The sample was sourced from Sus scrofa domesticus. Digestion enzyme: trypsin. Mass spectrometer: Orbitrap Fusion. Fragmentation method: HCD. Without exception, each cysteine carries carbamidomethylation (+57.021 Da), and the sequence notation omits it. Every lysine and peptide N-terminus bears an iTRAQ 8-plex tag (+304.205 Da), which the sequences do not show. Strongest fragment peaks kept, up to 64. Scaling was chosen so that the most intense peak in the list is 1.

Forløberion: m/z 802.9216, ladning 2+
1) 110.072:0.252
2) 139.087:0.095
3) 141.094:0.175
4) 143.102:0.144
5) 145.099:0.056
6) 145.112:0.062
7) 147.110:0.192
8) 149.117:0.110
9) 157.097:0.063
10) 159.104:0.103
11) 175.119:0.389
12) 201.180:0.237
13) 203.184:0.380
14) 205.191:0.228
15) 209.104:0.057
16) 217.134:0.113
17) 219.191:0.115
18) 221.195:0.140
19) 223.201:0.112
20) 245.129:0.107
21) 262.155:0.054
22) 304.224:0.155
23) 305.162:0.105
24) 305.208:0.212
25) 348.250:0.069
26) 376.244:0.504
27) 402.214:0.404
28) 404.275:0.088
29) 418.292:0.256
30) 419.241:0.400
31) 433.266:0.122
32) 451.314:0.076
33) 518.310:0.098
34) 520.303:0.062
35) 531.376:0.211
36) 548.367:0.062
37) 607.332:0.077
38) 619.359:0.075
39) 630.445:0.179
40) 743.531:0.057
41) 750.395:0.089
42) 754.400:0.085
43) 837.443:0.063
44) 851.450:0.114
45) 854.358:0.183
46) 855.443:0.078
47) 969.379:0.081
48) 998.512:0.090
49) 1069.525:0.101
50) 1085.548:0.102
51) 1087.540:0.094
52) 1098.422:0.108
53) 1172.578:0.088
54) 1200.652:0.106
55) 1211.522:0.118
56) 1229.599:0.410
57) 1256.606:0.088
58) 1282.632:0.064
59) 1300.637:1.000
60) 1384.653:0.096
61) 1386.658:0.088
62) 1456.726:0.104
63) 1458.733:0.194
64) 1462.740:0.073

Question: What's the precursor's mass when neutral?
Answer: The expression (m/z − 1.00728) × 2 evaluates to 1603.829 Da.

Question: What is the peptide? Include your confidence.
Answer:
1. AGSSFTMTVPFR | 99%

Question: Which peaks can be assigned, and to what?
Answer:
376.24 b1
1229.60 y11
402.21 y3-NH3
419.24 y3
175.12 y1
433.27 b2
851.45 y7
305.16 y2-NH3
1085.55 y9
1069.53 b8-H2O
518.31 y4
1087.54 b8
998.51 y8
750.40 y6
1172.58 y10
754.40 b5
855.44 b6
607.33 b4
619.36 y5
348.25 a1
837.44 b6-H2O
520.30 b3

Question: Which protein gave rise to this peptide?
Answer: Titin (A0A480SN35), residues 20975 to 20986 (shared; other genes: 18).

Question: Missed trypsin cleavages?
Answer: None were missed.

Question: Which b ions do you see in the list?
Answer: b1, b2, b3, b4, b5, b6 and b8.

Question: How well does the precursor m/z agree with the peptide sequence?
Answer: That is an error of -3.0 ppm, since the calculated m/z is 802.9240.